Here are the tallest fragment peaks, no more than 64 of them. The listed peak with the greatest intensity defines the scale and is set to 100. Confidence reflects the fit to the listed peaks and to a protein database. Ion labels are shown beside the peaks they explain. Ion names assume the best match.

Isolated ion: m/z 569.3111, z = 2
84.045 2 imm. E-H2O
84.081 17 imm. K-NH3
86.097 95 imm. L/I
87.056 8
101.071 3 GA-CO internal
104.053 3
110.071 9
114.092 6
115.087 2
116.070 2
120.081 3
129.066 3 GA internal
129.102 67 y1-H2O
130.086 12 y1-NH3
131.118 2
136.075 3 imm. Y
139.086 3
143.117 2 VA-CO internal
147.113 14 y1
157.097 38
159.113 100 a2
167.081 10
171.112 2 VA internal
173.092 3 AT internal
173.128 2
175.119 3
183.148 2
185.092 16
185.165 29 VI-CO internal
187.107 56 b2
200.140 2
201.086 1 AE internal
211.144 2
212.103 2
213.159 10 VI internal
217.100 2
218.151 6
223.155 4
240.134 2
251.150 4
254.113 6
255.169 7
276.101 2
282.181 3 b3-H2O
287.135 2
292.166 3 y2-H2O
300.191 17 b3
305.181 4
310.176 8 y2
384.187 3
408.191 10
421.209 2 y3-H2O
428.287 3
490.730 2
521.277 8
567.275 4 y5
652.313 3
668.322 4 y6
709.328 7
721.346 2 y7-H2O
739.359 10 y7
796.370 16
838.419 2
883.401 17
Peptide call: SVIVATGAEYK (0.99)
Modified residues: none | Chemical formula: C51H84N12O17 | Monoisotopic mass: 1136.6077 Da | Error: -0.1 ppm | Explained intensity: 68% | Bond coverage: 7 of 10 | Source protein: Thioredoxin reductase (trxB, A0A0B6AAU2) | Residues: 107-117 | Organism: Priestia megaterium
Likely co-fragmented peptide: GVPSSGMICSAK (2+, m/z 568.78): b2 157.097, y2 218.151, y3 305.181, y4 408.191, y5 521.277, y6 652.313, y8 796.370, y9 883.401

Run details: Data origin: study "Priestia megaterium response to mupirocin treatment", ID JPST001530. Sample source (organism): Priestia megaterium NBRC 15308 = ATCC 14581. Sample conditions: strain: NBRC 15308 (ATCC 14581). Enzymatic digestion was performed using trypsin. The peptides were measured on Q Exactive.